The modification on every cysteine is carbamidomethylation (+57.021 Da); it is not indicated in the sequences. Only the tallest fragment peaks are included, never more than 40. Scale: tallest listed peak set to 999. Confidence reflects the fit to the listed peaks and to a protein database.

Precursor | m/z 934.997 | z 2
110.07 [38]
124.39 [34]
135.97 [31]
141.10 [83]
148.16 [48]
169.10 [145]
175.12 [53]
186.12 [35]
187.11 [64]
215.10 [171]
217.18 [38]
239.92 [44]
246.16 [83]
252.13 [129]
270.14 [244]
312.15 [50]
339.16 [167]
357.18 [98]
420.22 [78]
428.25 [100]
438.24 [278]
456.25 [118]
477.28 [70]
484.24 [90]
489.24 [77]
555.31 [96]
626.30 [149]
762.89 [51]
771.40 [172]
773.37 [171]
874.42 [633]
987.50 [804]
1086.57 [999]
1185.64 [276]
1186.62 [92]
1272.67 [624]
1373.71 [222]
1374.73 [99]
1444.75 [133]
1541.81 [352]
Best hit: VDLPATSVVITFHNEAR (99%)
PTMs: none; Formula: C83H133N23O26; Monoisotopic mass: 1867.9792 Da; Bonds covered: 14 of 16; Order taken from the database: V1-D2, N14-E15
Fragment ions:
imm. H	110.07
PA-28 internal	141.10
PA internal	169.10
y(1)	175.12
a(2)	187.11
b(2)	215.10
y(2)	246.16
PAT-18 internal	252.13
PAT internal	270.14
PATS internal	357.18
PATSV internal	456.25
y(4)	489.24
y(5)	626.30
y(14)-17(2+)	762.89
y(14)(2+)	771.40
y(6)	773.37
y(7)	874.42
y(8)	987.50
y(9)	1086.57
y(10)	1185.64
y(11)	1272.67
y(12)	1373.71
y(13)	1444.75
y(14)	1541.81

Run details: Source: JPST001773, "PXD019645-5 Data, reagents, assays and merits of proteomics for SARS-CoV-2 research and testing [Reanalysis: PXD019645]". The digesting enzyme was trypsin. The instrument was Orbitrap Fusion Lumos.